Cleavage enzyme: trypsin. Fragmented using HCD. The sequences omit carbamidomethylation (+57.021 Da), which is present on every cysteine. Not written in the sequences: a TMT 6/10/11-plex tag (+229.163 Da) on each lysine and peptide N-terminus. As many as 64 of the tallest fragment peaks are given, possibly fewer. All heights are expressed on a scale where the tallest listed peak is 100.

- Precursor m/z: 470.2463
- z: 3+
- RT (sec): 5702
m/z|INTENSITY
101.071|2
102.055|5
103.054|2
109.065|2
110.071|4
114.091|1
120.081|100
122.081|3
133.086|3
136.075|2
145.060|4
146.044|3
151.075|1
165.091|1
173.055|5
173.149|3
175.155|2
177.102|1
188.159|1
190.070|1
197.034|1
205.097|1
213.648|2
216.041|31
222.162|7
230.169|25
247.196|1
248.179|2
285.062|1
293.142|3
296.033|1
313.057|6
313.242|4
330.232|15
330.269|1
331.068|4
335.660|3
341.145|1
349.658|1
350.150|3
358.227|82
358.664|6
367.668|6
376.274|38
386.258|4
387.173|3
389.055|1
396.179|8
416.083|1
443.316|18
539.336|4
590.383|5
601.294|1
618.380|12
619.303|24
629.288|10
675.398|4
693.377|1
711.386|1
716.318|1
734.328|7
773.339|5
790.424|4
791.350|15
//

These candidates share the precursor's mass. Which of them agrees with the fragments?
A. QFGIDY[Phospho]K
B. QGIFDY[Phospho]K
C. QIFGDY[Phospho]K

Answer: C

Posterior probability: 0.95
Assignments: 101.071 [immonium Q], 120.081 [immonium F], 136.075 [immonium Y], 145.060 [int GD-28], 173.055 [int GD], 177.102 [int FG-28], 205.097 [int FG], 216.041 [immonium Y(ph)], 230.169 [cleaved tag], 330.232 [a1], 358.227 [b1], 358.664 [y3-18^2], 367.668 [y3^2], 376.274 [y1], 387.173 [y4-18^2], 396.179 [y4^2], 416.083 [int GDY[Phospho]], 443.316 [a2], 590.383 [a3], 601.294 [y2-18], 618.380 [b3], 619.303 [y2], 675.398 [b4], 716.318 [y3-18], 734.328 [y3], 773.339 [y4-18], 790.424 [b5], 791.350 [y4]